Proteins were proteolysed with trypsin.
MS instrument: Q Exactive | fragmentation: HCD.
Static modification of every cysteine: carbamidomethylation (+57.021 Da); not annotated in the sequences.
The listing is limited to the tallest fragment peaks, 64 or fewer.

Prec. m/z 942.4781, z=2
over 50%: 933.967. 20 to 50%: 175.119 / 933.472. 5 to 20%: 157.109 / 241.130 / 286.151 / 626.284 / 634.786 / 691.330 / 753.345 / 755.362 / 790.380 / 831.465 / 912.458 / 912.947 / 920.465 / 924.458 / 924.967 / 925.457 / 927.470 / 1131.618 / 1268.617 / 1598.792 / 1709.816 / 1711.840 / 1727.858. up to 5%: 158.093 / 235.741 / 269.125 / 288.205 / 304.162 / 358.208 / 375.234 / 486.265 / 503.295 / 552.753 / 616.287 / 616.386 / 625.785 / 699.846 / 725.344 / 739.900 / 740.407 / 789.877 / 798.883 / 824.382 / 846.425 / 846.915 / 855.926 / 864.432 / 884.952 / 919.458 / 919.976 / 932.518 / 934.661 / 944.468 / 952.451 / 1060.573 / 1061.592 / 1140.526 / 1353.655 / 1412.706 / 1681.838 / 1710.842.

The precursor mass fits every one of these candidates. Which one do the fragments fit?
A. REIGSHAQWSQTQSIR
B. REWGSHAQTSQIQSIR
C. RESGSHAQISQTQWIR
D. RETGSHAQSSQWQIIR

Pick B, REWGSHAQTSQIQSIR. Matched fragment ions of the b and y series: 12 for A, 24 for B, 9 for C and 8 for D.

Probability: 99%
Matched peaks:
- precursor-NH3^2+, 933.967
- y1, 175.119
- precursor-H2O^2+, 933.472
- y10, 1131.618
- y14, 1598.792
- b15, 1709.816
- b2, 286.151
- b14-NH3^2+, 790.380
- b11^2+, 634.786
- y15, 1727.858
- b11-NH3^2+, 626.284
- b12^2+, 691.330
- y1-H2O, 157.109
- b6, 753.345
- b13^2+, 755.362
- y15-NH3 isotope, 1711.840
- y7, 831.465
- a15, 1681.838
- b2-NH3, 269.125
- y15-NH3, 1710.842
- b14-H2O^2+, 789.877
- b8, 952.451
- y3, 375.234
- b11-H2O^2+, 625.785
- b14^2+, 798.883
- y8, 932.518
- y5, 616.386
- y9, 1060.573
- y2, 288.205
- y13, 1412.706
- b5, 616.287
- y4, 503.295
- y1-NH3, 158.093
- b15-H2O^2+, 846.425
- y15-NH3^2+, 855.926
- b10, 1140.526
- y15^2+, 864.432
- y3-NH3, 358.208
- y4-NH3, 486.265
- b15-NH3^2+, 846.915
- b7, 824.382